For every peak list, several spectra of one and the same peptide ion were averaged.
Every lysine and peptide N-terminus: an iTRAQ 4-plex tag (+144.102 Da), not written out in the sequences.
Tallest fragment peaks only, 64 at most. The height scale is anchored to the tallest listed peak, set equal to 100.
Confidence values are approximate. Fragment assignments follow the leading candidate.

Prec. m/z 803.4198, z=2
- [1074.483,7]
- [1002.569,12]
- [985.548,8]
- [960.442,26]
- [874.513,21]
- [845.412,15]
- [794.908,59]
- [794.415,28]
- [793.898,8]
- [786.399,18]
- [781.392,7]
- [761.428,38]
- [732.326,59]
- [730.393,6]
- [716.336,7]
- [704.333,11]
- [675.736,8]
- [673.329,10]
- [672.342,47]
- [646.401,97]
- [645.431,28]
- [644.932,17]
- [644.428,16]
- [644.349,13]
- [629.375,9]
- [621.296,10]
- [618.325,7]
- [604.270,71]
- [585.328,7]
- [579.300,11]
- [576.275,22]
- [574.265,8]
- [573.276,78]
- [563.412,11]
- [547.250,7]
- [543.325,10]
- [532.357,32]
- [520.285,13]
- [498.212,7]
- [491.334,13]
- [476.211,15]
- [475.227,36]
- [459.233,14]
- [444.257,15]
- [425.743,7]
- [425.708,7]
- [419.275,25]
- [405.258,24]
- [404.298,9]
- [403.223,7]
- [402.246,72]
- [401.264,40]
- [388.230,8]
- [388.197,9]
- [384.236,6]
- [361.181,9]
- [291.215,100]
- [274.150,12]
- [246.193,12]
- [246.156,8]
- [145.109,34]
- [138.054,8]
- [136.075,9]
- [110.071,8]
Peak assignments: 145.109 = whole tag, 246.156 = a1, 274.150 = b1, 291.215 = y1, 361.181 = b2, 401.264 = y2-H2O, 402.246 = y2-NH3, 419.275 = y2, 475.227 = b3, 532.357 = y3, 576.275 = a4, 604.270 = b4, 629.375 = y4-NH3, 646.401 = y4, 704.333 = a5, 732.326 = b5, 761.428 = y5, 794.415 = precursor-H2O++, 794.908 = precursor-NH3++, 845.412 = b6, 874.513 = y6, 960.442 = b7, 985.548 = y7-NH3, 1002.569 = y7, 1074.483 = b8
Proposed sequence: ESNEQIDNIQK 99%
PTMs: only the fixed ones | Chemical formula: C61[13C]6H112N18[15N]2O25 | Monoisotopic mass: 1604.8249 Da | Cleavages seen: 10 of 10 | Residues the ladder does not order: none

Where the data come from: Sample source (organism): Plasmodium falciparum. Fragmentation by HCD.